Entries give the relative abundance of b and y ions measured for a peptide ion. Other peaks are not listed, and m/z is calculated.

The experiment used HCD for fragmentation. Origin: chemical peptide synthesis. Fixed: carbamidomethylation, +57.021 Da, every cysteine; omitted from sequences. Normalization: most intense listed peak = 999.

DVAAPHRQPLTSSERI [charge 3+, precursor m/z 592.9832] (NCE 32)
132.102 11 y1
215.103 413 b2
286.140 480 b3
288.203 26 y2
296.158 3 y5++
346.682 3 y6++
357.177 65 b4
374.198 8 b7++
417.246 7 y3
438.228 70 b8++
451.751 19 y8++
486.754 22 b9++
504.278 19 y4
543.296 32 b10++
591.310 77 y5
593.820 268 b11++
593.831 268 y10++
637.336 7 b12++
662.360 87 y11++
680.852 7 b13++
692.357 147 y6
710.886 999 y12++
746.405 242 y13++
781.924 562 y14++
805.441 16 y7
831.458 5 y15++
875.448 19 b8
902.494 38 y8
1030.553 13 y9

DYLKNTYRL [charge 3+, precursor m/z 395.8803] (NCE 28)
132.102 955 y1
279.098 164 b2
288.203 240 y2
397.730 585 y6++
451.266 358 y3
454.272 363 y7++
552.314 236 y4
666.357 999 y5
794.452 145 y6

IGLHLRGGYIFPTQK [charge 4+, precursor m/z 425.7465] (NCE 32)
147.113 88 y1
171.113 50 b2
237.140 203 y4++
275.171 118 y2
310.674 24 y5++
345.724 13 b6++
376.219 227 y3
402.746 173 b8++
421.256 32 b4
472.930 22 y12+++
473.272 795 y4
484.277 999 b9++
529.632 10 y14+++
534.340 9 b5
540.819 203 b10++
620.340 71 y5
708.891 9 y12++
804.484 88 b8
967.547 601 b9
1080.631 45 b10

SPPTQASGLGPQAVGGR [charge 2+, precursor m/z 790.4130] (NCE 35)
175.119 554 y1
185.092 979 b2
232.140 131 y2
282.145 262 b3
289.162 326 y3
383.193 203 b4
388.230 134 y4
459.267 156 y5
511.251 156 b5
582.288 336 b6
649.844 112 y14++
684.379 286 y7
726.342 138 b8
741.400 843 y8
746.897 879 y16++
854.484 190 y9
911.506 566 y10
998.538 902 y11
1069.575 720 y12
1197.633 340 y13
1298.681 269 y14
1395.734 999 y15

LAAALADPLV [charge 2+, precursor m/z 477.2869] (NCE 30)
118.086 725 y1
185.128 548 b2
231.170 199 y2
327.203 248 b4
328.223 419 y3
511.324 224 b6
626.351 999 b7
723.404 353 b8

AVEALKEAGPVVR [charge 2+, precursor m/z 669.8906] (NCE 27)
171.113 215 b2
175.119 152 y1
300.155 256 b3
371.193 501 b4
428.256 140 y8++
470.309 80 y4
484.277 373 b5
484.798 60 y9++
520.317 359 y10++
527.330 442 y5
584.838 550 y11++
598.367 451 y6
612.372 39 b6
634.372 77 y12++
727.410 999 y7
741.414 244 b7
812.451 175 b8
855.505 924 y8
968.589 294 y9
1039.626 135 y10
1164.662 59 b12
1168.668 133 y11

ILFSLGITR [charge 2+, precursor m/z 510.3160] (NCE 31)
175.119 31 y1
227.175 317 b2
276.167 23 y2
280.182 8 y5++
323.698 1 y6++
374.244 17 b3
389.251 21 y3
397.232 11 y7++
446.272 240 y4
453.774 2 y8++
461.276 13 b4
559.356 140 y5
574.360 1 b5
631.381 1 b6
646.388 365 y6
793.457 999 y7
906.541 139 y8

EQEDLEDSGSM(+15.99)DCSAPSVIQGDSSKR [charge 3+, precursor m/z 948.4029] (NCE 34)
175.119 226 y1
445.738 67 y8++
477.278 358 y4
587.315 126 y11++
649.326 366 y6
777.385 380 y7
890.469 442 y8
989.537 77 y9
1076.569 141 y10
1173.622 999 y11
1244.659 190 y12
1331.691 117 y13
1491.722 56 y14
1606.749 63 y15